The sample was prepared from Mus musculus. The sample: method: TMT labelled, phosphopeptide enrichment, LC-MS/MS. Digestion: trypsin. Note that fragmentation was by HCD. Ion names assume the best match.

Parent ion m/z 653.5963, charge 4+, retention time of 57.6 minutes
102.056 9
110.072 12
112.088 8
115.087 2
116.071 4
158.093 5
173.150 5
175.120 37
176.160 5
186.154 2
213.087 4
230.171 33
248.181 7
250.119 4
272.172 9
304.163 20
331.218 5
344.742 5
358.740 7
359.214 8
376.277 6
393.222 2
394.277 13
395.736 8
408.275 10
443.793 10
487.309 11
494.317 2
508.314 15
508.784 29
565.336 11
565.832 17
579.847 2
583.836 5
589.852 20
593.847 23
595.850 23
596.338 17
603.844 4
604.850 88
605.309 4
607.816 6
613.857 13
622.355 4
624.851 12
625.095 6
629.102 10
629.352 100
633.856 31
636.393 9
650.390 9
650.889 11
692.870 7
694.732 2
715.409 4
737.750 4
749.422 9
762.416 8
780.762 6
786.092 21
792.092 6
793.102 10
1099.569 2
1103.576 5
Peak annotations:
* 102.06 = immonium E
* 112.09 = immonium R-NH3
* 158.09 = y1-NH3
* 175.12 = y1
* 230.17 = tag ion
* 304.16 = y2
* 331.22 = a1
* 358.74 = b2++
* 359.21 = b1
* 395.74 = y4++
* 408.28 = b3++
* 443.79 = b4++
* 508.31 = b5++
* 508.78 = y6++
* 565.34 = b6++
* 593.85 = b7++
* 607.82 = y8-H3PO4++
* 629.10 = prec-H3PO4++++
* 650.39 = b8++
* 650.89 = b8++ isotope
* 692.87 = y10-H3PO4++
* 749.42 = b10-H3PO4++
Best candidate: (tmt)-EK(tmt)VAENGLES(ph)PEK(tmt)EER 99%
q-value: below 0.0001
Source protein: Serine/threonine-protein kinase LMTK3 (Lmtk3, Q5XJV6)
Residues: 938-953
Organism: Mus musculus